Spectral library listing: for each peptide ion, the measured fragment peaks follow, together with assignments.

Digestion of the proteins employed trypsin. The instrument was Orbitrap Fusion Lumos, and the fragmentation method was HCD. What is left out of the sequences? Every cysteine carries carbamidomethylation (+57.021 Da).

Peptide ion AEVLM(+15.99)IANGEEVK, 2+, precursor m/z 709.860
129.101   7 = y1-H2O / 130.085   5 = y1-NH3 / 145.047   4 / 147.112   9 = y1 / 151.952   3 / 159.042   5
160.061   4 / 163.059   4 / 173.091   18 = a2 / 174.726   5 / 180.101   19 / 181.610   7
182.366   4 / 185.164   8 = VL-CO internal / 190.236   4 / 196.821   5 / 197.165   4 / 201.086   80 = b2
213.158   5 = VL internal / 229.117   5 = EV internal / 233.129   10 = LM(+15.99)-CO internal / 236.249   5 / 246.180   14 = y2 / 261.125   27 = LM(+15.99) internal
300.153   65 = b3 / 311.570   5 / 330.995   5 / 332.162   5 = M(+15.99)IA internal / 360.193   11 = VLM(+15.99) internal / 374.209   6 = LM(+15.99)I internal
375.223   6 = y3 / 376.149   6 / 413.236   13 = b4 / 447.189   9 / 461.204   5 / 471.221   6
496.273   7 = b5-CH4SO / 501.189   6 / 503.744   7 = y9^2+ / 532.275   6 = a5 / 560.275   19 = b5 / 560.789   7
630.356   5 / 675.326   36 = y6 / 677.860   20 = p-CH4SO^2+ / 746.363   100 = y7 / 842.417   7 = y8-NH3 / 859.446   83 = y8
909.464   6 / 915.454   7 = b9 / 928.704   5 / 942.481   45 = y9-CH4SO / 946.875   6 / 1006.479   83 = y9
1055.566   26 = y10-CH4SO / 1119.563   36 = y10 / 1154.638   8 = y11-CH4SO / 1218.631   16 = y11
Estimated confidence: near certain